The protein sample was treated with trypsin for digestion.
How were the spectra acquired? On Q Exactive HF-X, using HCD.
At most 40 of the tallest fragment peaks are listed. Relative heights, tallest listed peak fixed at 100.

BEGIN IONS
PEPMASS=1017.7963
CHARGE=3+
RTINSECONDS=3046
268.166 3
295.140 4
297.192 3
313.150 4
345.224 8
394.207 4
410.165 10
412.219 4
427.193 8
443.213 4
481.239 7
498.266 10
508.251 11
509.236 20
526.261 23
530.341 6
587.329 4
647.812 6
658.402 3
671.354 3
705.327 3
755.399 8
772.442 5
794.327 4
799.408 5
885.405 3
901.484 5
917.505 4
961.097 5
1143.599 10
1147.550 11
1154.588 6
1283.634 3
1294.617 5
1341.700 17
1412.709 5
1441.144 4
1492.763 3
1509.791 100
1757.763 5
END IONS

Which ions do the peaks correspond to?
268.166  b(3)
345.224  y(3)
530.341  y(5)
587.329  b(5)
647.812  y(11)^2
658.402  y(6)
705.327  y(12)^2
772.442  y(7)
799.408  b(7)
901.484  y(8)
961.097  y(24)^3
1147.550  y(10)
1154.588  b(10)
1283.634  b(11)
1294.617  y(11)
1441.144  y(24)^2
1757.763  b(15)

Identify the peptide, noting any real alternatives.
VAPYRPDQQVEEDDDFMDENQGKGIR 0.99
Likely co-fragmented peptide: NSGPAVPAPTPEGVQAVNTTK [z=2] - b(5) 427.193, b(6) 526.261, y(9) 917.505, y(11) 1143.599, y(13) 1341.700, y(15) 1509.791